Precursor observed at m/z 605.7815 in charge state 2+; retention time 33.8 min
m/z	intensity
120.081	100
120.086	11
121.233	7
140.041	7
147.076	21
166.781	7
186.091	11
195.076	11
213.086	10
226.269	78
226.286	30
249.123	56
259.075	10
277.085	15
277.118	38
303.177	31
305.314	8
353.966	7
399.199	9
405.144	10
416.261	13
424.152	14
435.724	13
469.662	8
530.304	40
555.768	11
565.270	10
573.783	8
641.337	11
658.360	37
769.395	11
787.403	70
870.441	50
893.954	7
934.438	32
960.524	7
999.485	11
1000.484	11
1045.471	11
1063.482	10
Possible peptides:
1. FEM[+15.9949]EQNLRQ (99%)
Mods: oxidation on M3 | Error: +3.0 ppm | Bond coverage: 8 of 8 | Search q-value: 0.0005 | Precursor neutral mass: 1209.548 Da | Specificity: one end was not made by the enzyme | Order taken from the database: none
Fragment ions:
  147.076 y1
  303.177 y2
  416.261 y3
  530.304 y4
  658.360 y5
  787.403 y6
  934.438 y7
  1063.482 y8
  277.118 b2
  424.152 b3
  641.337 y5-NH3
  769.395 y6-H2O
  870.441 y7-CH4SO
  999.485 y8-CH4SO
  1045.471 y8-H2O
  1000.484 b8-CH4SO
  249.123 a2
  573.783 precursor-CH4SO++
  259.075 internal EM[+15.9949]-H2O
  277.085 internal EM[+15.9949]
  405.144 internal M[+15.9949]EQ
  120.081 imm F

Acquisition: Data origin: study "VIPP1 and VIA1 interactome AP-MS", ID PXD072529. Species in the dataset: Synechocystis sp. PCC 6803 and Chlamydomonas reinhardtii. Recorded for this sample: extract: co-immunoprecipitation eluate, in-gel trypsin digest. The proteins were cleaved with trypsin. Precursors were fragmented using HCD.